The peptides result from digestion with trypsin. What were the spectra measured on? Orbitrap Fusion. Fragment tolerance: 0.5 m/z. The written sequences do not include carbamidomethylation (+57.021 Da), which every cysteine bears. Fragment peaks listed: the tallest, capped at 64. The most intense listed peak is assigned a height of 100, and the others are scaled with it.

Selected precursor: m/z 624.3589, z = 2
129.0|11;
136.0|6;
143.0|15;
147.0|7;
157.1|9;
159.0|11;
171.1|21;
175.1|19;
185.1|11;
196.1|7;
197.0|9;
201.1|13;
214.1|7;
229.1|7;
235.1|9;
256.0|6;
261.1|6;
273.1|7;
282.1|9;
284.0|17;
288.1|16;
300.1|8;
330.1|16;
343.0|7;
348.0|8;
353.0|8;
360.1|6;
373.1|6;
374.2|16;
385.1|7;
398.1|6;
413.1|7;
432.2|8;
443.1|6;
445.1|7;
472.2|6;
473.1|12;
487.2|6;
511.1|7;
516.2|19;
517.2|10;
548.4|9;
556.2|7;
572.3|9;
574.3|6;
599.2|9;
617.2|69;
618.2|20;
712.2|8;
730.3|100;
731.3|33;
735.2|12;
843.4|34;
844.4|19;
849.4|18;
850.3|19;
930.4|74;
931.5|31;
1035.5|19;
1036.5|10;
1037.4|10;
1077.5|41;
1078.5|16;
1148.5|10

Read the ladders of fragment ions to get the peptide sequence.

For precursor m/z 624.3589 and charge 2+: neutral mass 1246.703 Da.

The y ladder begins at 19.018 (water plus a proton) and is read from the C-terminus:
y1 175.1: +156.1 = R
y2 288.1: +113.0 = L/I
y4 516.2: +228.1 = a gap that may be D + L/I, or E + V, or M + P, or N + N (this step gives no order)
y5 617.2: +101.0 = T
y6 730.3: +113.1 = L/I
y7 843.4: +113.1 = L/I
y8 930.4: +87.0 = S
y9 1077.5: +147.1 = F
y10 1148.5: +71.0 = A
Final y -> MH+: 99.2 = V

That gives VAFSLLT(228.1 Da)LR; these steps do not settle the rest. Mass does not tell L from I, so L stands for either.

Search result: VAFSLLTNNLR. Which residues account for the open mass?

The gap of 228.1 is NN, calculated 228.086.
Its calculated mass is 1246.703 Da, and the precursor gives 1246.703.

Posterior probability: 99%
Peak identities: 143.0 a2; 157.1 y1-H2O; 171.1 b2; 175.1 y1; 288.1 y2; 300.1 b3-H2O; 385.1 y3-NH3; 516.2 y4; 599.2 y5-H2O; 617.2 y5; 618.2 y5 13C; 730.3 y6; 731.3 y6 13C; 843.4 y7; 844.4 y7 13C; 930.4 y8; 931.5 y8 13C; 1077.5 y9; 1078.5 y9 13C; 1148.5 y10